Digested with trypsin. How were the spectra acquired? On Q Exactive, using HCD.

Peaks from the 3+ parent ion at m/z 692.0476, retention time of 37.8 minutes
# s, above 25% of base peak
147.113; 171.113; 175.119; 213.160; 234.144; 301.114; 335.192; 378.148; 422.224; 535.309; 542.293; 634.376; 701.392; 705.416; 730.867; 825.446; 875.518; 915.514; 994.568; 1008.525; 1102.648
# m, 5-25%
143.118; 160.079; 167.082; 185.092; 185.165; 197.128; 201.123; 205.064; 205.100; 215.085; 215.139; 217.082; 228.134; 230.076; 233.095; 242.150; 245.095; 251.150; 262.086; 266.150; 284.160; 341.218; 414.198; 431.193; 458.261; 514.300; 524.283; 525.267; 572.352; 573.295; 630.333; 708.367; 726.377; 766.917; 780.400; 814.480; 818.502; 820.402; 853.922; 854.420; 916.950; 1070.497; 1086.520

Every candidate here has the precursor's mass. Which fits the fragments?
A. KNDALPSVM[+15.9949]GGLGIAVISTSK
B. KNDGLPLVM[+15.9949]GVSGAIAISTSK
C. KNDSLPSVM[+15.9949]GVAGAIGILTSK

A fits best.

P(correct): 0.99
Annotation:
mz,ion
143.118,internal GL-CO
147.113,y1
167.082,internal PS-H2O
171.113,internal GL
185.092,internal PS
185.165,internal VI-CO
201.123,internal IS
205.064,internal M[+15.9949]G
213.160,internal VI
228.134,internal GGL
230.076,internal ND
234.144,y2
242.150,internal GIA
262.086,internal M[+15.9949]GG
266.150,internal PSV-H2O
284.160,internal PSV
301.114,internal NDA
335.192,y3
341.218,internal GLGI
414.198,internal NDAL
422.224,y4
431.193,internal PSVM[+15.9949]
514.300,a5
524.283,b5-H2O
525.267,b5-NH3
535.309,y5
542.293,b5
634.376,y6
705.416,y7
708.367,b7-H2O
726.377,b7
766.917,y16(2+)
818.502,y8
825.446,b8
875.518,y9
1086.520,b11
1102.648,y12